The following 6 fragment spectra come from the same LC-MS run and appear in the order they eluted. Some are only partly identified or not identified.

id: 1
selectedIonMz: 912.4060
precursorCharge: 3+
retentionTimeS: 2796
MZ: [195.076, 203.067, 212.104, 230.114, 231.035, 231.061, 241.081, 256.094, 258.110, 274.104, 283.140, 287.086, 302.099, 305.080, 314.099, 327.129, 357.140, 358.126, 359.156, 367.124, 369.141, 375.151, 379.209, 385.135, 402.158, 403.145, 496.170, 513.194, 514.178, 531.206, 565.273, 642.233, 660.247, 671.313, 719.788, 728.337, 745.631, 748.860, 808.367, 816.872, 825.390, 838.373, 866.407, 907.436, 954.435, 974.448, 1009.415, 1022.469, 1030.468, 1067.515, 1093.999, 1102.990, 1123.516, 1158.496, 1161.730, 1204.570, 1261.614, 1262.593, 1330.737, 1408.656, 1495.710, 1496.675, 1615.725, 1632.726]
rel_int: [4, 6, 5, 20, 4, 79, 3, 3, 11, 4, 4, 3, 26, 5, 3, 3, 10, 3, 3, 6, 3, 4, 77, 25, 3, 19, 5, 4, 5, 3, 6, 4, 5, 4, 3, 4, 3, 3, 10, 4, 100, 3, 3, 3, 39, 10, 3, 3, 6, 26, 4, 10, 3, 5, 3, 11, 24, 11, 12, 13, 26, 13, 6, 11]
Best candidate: N(deam)DATQEQTDVHSFGHLEPYADGFR
Match confidence: near certain
Competing matches: -
Matched peaks: 825.39 = y7, 231.06 = b2, 379.21 = y3, 954.44 = y8, 1067.52 = y9, 302.10 = b3, 1495.71 = y13, 385.14 = b4-H2O, 1261.61 = y11, 230.11 = internal TQ, 403.15 = b4, 1408.66 = y12, 1204.57 = y10, 1632.73 = y14, 258.11 = internal QE, 808.37 = y7-NH3, 1102.99 = y19++, 974.45 = y17++, 203.07 = a2, 565.27 = y5, 1615.73 = y14-NH3, 660.25 = b6, 514.18 = b5-NH3, 212.10 = internal TQ-H2O, 728.34 = y6, 274.10 = a3, 513.19 = b5-H2O, 642.23 = b6-H2O, 375.15 = a4, 816.87 = y14++, 283.14 = y5++, 1094.00 = y19-H2O++, 359.16 = internal TQE, 531.21 = b5, 866.41 = y15++

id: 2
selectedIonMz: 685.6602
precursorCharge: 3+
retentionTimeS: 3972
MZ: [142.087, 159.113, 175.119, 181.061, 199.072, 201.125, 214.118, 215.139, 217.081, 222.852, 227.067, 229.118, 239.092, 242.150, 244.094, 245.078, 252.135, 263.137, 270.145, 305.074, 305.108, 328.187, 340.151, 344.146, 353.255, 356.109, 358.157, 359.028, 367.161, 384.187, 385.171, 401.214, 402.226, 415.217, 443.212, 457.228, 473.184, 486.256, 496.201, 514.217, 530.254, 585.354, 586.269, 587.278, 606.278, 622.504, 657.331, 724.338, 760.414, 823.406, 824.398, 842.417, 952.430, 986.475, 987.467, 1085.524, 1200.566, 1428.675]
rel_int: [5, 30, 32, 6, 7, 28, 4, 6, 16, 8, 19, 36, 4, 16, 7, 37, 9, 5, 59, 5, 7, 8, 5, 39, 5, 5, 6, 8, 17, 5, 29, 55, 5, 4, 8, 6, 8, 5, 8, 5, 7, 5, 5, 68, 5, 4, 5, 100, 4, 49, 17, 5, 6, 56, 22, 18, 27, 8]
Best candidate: (fo)-IQDELDLDVYVHGEPER
Match confidence: very likely
Competing matches: -
Matched peaks: 724.34 = y6, 587.28 = y5, 270.15 = b2, 986.48 = y8, 401.21 = y3, 823.41 = y7, 344.15 = internal DLD, 245.08 = internal DE, 229.12 = internal LD, 175.12 = y1, 385.17 = b3, 201.13 = internal LD-CO, 1200.57 = y10, 227.07 = internal DE-H2O, 367.16 = b3-H2O, 242.15 = a2, 217.08 = internal DE-CO, 252.14 = b2-H2O, 443.21 = internal DLDV, 1428.68 = y12, 496.20 = b4-H2O, 328.19 = internal LDV, 473.18 = internal DELD, 244.09 = internal QD, 530.25 = y4, 952.43 = b8-H2O, 457.23 = internal LDLD, 514.22 = b4, 142.09 = b1, 263.14 = internal VY, 657.33 = y11++, 384.19 = y3-NH3

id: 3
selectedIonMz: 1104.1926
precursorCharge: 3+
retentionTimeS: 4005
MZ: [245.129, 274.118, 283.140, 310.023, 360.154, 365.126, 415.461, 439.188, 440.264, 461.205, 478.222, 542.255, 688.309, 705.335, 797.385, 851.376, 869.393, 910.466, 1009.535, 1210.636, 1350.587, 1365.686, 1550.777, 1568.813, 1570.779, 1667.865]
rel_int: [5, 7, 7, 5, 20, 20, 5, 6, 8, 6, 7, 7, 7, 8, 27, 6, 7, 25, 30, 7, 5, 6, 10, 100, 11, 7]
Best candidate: FC(cam)GLNLYSPNASC(cam)SAVPFDTVVINQDHVGK at M+1
Match confidence: toss-up
Competing matches: FC(cam)GLNLYSPN(deam)ASC(cam)SAVPFDTVVINQDHVGK, long shot; FC(cam)GLN(deam)LYSPNASC(cam)SAVPFDTVVINQDHVGK, long shot
Matched peaks for the first candidate: 1009.54 = y9, 797.39 = y7, 910.47 = y8, 365.13 = b3, 360.15 = internal PFD, 1550.78 = y14-H2O, 705.34 = b6, 440.26 = y4, 283.14 = internal PNA, 688.31 = b6-NH3, 1667.87 = y15, 851.38 = b7-NH3, 245.13 = internal PF

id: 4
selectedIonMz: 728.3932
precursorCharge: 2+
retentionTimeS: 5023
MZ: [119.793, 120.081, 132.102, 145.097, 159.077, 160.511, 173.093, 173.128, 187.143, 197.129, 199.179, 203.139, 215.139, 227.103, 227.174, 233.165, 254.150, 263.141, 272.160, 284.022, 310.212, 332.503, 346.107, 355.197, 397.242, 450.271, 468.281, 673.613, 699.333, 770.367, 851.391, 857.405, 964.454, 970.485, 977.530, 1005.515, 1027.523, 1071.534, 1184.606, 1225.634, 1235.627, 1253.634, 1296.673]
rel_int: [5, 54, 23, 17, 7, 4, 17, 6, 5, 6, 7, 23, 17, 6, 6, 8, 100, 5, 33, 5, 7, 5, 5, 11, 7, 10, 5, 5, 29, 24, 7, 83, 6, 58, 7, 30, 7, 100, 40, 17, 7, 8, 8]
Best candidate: unassigned

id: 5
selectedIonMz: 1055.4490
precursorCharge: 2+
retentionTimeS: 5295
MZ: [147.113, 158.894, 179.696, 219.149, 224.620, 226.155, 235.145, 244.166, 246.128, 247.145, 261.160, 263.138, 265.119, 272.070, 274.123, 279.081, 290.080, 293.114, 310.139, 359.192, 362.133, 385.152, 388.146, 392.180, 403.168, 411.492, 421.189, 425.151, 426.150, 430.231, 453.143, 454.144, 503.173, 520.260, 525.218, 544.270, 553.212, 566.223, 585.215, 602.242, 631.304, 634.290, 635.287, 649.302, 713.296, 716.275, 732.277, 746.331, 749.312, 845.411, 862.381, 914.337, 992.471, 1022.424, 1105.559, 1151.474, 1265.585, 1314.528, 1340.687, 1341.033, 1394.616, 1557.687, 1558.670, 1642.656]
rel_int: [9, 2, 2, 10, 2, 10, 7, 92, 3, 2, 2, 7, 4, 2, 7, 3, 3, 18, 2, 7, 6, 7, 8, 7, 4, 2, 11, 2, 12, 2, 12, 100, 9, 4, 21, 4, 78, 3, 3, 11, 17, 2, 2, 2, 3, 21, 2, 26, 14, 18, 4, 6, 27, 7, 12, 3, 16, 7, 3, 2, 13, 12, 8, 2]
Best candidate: C(pyrocam)YFVYEC(cam)LFVDSNADPK
Match confidence: likely
Competing matches: -
Matched peaks: 454.14 = b3, 244.17 = y2, 553.21 = b4, 992.47 = y9, 746.33 = y7, 716.28 = b5, 525.22 = a4, 293.11 = internal YE, 845.41 = y8, 631.30 = y6, 1265.59 = y11, 1394.62 = y12, 426.15 = a3, 1557.69 = y13, 453.14 = internal YEC(cam), 1105.56 = y10, 421.19 = internal C(cam)LF, 219.15 = internal FV-CO, 226.16 = y2-H2O, 147.11 = y1, 388.15 = internal DSNA, 359.19 = y3, 274.12 = internal C(cam)L, 235.15 = internal VY-CO, 385.15 = internal EC(cam)L-H2O, 263.14 = internal VY, 392.18 = internal VYE, 265.12 = internal YE-CO, 544.27 = y5, 403.17 = internal EC(cam)L, 520.26 = internal C(cam)LFV, 279.08 = a2, 246.13 = internal C(cam)L-CO, 290.08 = internal EC(cam), 272.07 = internal EC(cam)-H2O, 430.23 = y4, 261.16 = internal LF, 247.15 = internal FV

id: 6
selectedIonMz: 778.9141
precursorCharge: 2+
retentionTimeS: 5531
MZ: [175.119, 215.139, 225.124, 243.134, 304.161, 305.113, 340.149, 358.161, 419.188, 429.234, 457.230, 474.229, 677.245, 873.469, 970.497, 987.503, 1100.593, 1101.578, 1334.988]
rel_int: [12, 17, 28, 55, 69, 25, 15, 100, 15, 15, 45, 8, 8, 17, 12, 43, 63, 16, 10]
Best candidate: (fo)-TLDVLNDLLLDER
Match confidence: very likely
Competing matches: -
Matched peaks: 358.16 = b3, 304.16 = y2, 1100.59 = y9, 243.13 = b2, 457.23 = b4, 987.50 = y8, 225.12 = b2-H2O, 215.14 = a2, 873.47 = y7, 429.23 = a4, 340.15 = b3-H2O, 419.19 = y3, 175.12 = y1

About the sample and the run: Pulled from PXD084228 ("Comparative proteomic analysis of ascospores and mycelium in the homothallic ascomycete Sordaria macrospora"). The specimen is from Sordaria macrospora. The study compares the proteomes of wild-type Sordaria macrospora sexual spores (ascospores) and vegetative mycelium to understand spore stress resistance. Three biological replicates per stage were analysed by label-free quantitative LC-MS after gel fractionation of each sample. Conditions of this sample: genotype: wild type; medium: SWG medium. The proteins underwent trypsin digestion. Instrument and fragmentation method: Q Exactive HF, HCD.